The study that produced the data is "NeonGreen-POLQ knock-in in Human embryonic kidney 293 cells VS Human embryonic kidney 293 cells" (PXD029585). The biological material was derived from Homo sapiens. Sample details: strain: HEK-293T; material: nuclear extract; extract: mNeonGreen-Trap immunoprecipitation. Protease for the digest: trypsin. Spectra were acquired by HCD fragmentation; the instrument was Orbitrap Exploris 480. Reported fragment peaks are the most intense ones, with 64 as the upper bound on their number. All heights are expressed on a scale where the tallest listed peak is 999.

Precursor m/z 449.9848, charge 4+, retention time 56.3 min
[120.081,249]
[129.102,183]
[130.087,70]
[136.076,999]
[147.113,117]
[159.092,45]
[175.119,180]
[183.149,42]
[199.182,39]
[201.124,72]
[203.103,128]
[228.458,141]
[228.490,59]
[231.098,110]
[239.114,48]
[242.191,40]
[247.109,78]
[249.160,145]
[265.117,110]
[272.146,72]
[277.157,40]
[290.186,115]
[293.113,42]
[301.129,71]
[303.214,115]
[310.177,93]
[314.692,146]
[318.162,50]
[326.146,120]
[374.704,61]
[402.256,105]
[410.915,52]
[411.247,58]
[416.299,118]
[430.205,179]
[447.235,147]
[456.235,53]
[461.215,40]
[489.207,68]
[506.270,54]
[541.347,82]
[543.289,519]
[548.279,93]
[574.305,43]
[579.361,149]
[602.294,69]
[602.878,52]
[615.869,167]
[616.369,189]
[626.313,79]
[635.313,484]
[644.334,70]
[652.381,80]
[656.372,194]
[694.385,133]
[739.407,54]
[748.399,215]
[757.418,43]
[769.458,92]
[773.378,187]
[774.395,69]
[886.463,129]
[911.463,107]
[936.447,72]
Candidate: LSRADLTEYLSTHYK (very strong, 99%)
Share of listed intensity explained: 60% | Taxon: Homo sapiens | Order taken from the database: L1-S2, R3-D5
What each peak is: 147.113: y1, 310.177: y2, 447.235: y3, 548.279: y4, 635.313: y5, 318.162: y5++, 748.399: y6, 374.704: y6++, 911.463: y7, 456.235: y7++, 201.124: b2, 543.289: b5, 272.146: b5++, 656.372: b6, 757.418: b7, 886.463: b8, 129.102: y1-H2O, 130.087: y1-NH3, 430.205: y3-NH3, 739.407: b7-H2O, 203.103: int TE-CO, 231.098: int TE, 239.114: int TH, 249.160: int YL-CO, 265.117: int EY-CO, 277.157: int YL, 293.113: int EY, 301.129: int HY, 326.146: int STH, 489.207: int STHY, 136.076: imm. Y